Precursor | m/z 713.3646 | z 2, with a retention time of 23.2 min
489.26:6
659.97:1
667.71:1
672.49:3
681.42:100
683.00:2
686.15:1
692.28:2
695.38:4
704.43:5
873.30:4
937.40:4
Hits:
  (tmt)-SSGM(ox)TLDNISR (60%)
  something unlisted (40%)
Matched peaks: y4 = 489.26, a5 = 681.42, p-H2O++ = 704.43, b7 = 937.40

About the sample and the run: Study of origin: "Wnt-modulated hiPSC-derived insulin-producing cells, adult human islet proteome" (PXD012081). The sample derives from Homo sapiens. Sample details: run type: fraction series; material: hiPSC-derived pancreatic endocrine cells and adult pancreatic islets (mixed in TMT pool); extract: basic pH reversed-phase peptide fraction. Protein digestion was performed with trypsin. MS2 spectra: CID, acquired on Orbitrap Fusion. Fragment masses are of low resolution, good to about 0.5 m/z.